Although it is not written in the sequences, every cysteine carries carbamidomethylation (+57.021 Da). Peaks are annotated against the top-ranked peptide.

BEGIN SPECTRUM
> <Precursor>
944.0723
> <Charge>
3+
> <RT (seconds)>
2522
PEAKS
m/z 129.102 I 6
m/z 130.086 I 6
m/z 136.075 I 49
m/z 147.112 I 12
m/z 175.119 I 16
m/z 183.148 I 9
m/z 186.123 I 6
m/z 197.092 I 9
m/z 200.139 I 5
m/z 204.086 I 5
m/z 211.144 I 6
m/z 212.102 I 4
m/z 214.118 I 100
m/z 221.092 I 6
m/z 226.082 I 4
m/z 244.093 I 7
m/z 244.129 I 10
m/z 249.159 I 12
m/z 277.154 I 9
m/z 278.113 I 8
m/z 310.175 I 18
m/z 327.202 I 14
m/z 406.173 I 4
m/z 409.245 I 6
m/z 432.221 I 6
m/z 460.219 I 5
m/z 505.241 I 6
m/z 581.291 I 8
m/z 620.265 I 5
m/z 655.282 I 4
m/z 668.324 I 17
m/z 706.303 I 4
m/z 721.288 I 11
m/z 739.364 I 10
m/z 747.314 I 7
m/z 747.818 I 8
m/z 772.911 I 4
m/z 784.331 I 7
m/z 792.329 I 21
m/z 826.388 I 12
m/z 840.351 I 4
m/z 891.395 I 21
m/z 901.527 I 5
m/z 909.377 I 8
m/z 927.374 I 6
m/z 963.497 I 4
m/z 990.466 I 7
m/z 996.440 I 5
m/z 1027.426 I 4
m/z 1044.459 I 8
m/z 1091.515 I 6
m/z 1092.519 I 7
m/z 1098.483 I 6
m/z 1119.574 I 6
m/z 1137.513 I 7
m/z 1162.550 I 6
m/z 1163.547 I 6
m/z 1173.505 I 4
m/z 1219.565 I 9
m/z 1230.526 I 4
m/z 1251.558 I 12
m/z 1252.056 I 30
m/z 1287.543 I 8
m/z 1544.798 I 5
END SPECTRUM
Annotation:
m/z 147.112: y1
m/z 310.175: y2
m/z 409.245: y3
m/z 581.291: y5
m/z 668.324: y6
m/z 739.364: y7
m/z 826.388: y8
m/z 1044.459: y9
m/z 1173.505: y10
m/z 1287.543: y11
m/z 221.092: b2
m/z 406.173: b4
m/z 505.241: b5
m/z 620.265: b6
m/z 840.351: b8
m/z 927.374: b9
m/z 1137.513: b11
m/z 129.102: y1-H2O
m/z 130.086: y1-NH3
m/z 1027.426: y9-NH3
m/z 909.377: b9-H2O
m/z 136.075: Imm-Y
Potential peptides:
1) YGANVDGYSPIYNENEW(diox)SASGDVYK [highly likely, 90%]
Modified residues: dioxidation on W17
Monoisotopic mass: 2829.2042 Da
Order not fixed by the main ion series: Y1-G2, A3-N4, G7-Y8, P10-I11, Y12-E14, G21-D22

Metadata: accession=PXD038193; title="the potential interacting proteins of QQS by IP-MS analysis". Organism of origin: Arabidopsis thaliana. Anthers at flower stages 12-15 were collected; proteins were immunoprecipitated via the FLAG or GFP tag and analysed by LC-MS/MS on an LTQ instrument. Sample conditions: material: anthers; time: flower stage 12-15; genotype: QQS overexpression (35S:QQS-Flag); extract: anti-FLAG immunoprecipitation. The protease used was trypsin. Peptides were fragmented with HCD and the spectra were recorded on LTQ.